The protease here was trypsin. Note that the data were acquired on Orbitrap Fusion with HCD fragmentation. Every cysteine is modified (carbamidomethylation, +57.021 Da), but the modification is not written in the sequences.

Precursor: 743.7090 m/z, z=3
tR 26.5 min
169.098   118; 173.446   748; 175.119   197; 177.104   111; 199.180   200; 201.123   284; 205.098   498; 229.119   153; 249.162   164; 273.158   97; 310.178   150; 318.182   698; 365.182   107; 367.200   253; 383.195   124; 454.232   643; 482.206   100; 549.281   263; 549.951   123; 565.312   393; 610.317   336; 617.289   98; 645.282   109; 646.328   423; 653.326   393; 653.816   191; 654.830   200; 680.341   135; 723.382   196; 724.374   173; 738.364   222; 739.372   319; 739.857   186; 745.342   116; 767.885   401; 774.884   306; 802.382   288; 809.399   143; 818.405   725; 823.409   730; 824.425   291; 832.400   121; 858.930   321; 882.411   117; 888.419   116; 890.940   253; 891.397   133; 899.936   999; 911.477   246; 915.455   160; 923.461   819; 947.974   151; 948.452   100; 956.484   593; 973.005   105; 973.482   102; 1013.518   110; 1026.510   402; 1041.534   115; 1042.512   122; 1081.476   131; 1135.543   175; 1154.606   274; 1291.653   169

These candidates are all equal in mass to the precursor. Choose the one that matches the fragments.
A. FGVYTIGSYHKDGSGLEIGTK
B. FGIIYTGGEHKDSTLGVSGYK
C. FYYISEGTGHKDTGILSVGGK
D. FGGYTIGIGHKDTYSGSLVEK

B, peptide FGIIYTGGEHKDSTLGVSGYK.

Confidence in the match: 99%
Annotated peaks:
310.178	y2
367.200	y3
454.232	y4
610.317	y6
911.477	y9
1026.510	y10
1154.606	y11
1291.653	y12
646.328	y12^2
739.372	y14^2
767.885	y15^2
818.405	y16^2
899.936	y17^2
956.484	y18^2
1041.534	y20^2
205.098	b2
318.182	b3
809.399	y16-18^2
890.940	y17-18^2
947.974	y18-17^2
745.342	b14-17^2
923.461	b18-17^2
177.104	a2